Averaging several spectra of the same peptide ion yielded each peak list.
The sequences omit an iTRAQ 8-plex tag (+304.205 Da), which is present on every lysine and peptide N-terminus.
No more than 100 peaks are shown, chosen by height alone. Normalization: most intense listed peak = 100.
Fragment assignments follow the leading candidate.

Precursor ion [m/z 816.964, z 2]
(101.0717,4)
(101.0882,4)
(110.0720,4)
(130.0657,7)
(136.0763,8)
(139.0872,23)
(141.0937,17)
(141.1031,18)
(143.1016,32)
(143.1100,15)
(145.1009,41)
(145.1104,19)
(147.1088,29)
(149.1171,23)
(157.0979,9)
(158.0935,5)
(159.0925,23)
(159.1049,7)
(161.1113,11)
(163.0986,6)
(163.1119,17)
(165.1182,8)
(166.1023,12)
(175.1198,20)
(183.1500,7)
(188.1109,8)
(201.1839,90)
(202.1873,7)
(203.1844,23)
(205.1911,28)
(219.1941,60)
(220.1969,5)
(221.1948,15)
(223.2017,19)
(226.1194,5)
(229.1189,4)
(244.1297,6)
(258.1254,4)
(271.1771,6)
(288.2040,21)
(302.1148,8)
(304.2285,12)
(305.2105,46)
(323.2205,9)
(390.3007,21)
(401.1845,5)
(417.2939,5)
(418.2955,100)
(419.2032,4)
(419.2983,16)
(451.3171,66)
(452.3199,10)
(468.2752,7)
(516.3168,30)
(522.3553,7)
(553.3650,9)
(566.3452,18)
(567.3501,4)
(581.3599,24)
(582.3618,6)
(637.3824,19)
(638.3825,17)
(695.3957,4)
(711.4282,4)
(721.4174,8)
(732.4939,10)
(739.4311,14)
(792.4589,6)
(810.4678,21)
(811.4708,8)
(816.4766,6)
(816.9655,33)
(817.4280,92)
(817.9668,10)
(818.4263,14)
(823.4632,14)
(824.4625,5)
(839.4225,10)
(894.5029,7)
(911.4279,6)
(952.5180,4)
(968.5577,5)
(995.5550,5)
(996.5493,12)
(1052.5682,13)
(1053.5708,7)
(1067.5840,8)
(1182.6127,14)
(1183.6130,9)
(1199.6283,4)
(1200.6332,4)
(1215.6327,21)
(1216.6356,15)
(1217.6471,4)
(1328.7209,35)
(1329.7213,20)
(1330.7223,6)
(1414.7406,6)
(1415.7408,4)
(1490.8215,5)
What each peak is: 451.3171 -> y1 +K, 566.3452 -> y2 +D, 637.3824 -> y3 +A, 823.4632 -> y4 +W, 894.5029 -> y5 +A, 995.5550 -> y6 +T, 1052.5682 -> y7 +G, 1215.6327 -> y8 +Y, 418.2955 -> b1 +I, 581.3599 -> b2 +Y, 739.4311 -> b4 +GT, 810.4678 -> b5 +A, 996.5493 -> b6 +W, 1067.5840 -> b7 +A, 1182.6127 -> b8 +D, 721.4174 -> b4-H2O, 792.4589 -> b5-H2O, 390.3007 -> a1, 553.3650 -> a2, 711.4282 -> a4, 968.5577 -> a6, 816.9655 -> precursor++, 136.0763 -> Y immonium, 159.0925 -> W immonium, 305.2105 -> whole tag, 419.2983 -> b1 13C, 452.3199 -> y1 13C, 567.3501 -> y2 13C, 582.3618 -> b2 13C, 811.4708 -> b5 13C, 824.4625 -> y4 13C, 1053.5708 -> y7 13C, 1183.6130 -> b8 13C, 1216.6356 -> y8 13C, 1217.6471 -> y8 13C2
Proposed sequence: IYGTAWADK (firm)
Modified residues: only the fixed ones
Calculated mass: 1631.9133 Da
Source protein: Threonine--tRNA ligase (thrS, P0A8M3)
Location: 218-226
Taxon: Escherichia coli
Order taken from the database: none

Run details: Species of origin: Escherichia coli. For these spectra the fragmentation method was HCD.